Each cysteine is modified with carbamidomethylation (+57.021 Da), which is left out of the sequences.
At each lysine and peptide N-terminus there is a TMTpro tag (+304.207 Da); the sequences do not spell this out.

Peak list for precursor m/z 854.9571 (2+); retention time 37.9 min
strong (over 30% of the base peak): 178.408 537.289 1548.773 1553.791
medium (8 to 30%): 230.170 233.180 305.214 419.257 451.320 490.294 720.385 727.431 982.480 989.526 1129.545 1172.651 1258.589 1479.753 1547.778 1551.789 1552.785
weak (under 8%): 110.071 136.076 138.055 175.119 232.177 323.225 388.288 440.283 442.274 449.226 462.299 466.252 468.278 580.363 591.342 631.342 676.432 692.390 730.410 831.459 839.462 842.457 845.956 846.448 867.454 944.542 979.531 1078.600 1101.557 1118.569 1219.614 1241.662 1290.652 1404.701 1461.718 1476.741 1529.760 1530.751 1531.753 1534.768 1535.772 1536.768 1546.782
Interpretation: NATEFDFEK, near certain, 99%
Mods: only the fixed ones; Chemical formula: C65[13C]14H119N13[15N]4O24; Bond coverage: 8 of 8; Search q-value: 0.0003; Neutral mass: 1707.900 Da; Residues the ladder does not order: none
Peak assignments:
* 451.320 = y(1)
* 580.363 = y(2)
* 727.431 = y(3)
* 842.457 = y(4)
* 989.526 = y(5)
* 1118.569 = y(6)
* 1219.614 = y(7)
* 1290.652 = y(8)
* 419.257 = b(1)
* 490.294 = b(2)
* 591.342 = b(3)
* 720.385 = b(4)
* 867.454 = b(5)
* 982.480 = b(6)
* 1129.545 = b(7)
* 1258.589 = b(8)
* 462.299 = a(2)
* 692.390 = a(4)
* 839.462 = a(5)
* 1101.557 = a(7)
* 845.956 = precursor-H2O++
* 846.448 = precursor-NH3++
* 305.214 = whole tag
Further peaks fit a co-eluting peptide: YYVTIIDAPGHR, charge 2, m/z 854.97; its peaks: y(1) 175.119, y(4) 466.252, y(5) 537.289, b(2) 631.342, b(3) 730.410, b(4) 831.459, b(5) 944.542, y(9) 979.531, y(10) 1078.600, b(7) 1172.651, y(11) 1241.662

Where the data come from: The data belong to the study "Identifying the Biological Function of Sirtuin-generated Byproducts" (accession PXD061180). The specimen is from Homo sapiens. Experimental condition: strain: HCT116; material: cell lysate; extract: soluble fraction after 48-58 °C heat gradient; multiplexed treatments: water control, O-acetyl-ADP-ribose, ADP-ribose, nicotinamide, NAD, AMP (1 mM each). For digestion, trypsin was used. Instrument: Orbitrap Fusion Lumos, HCD.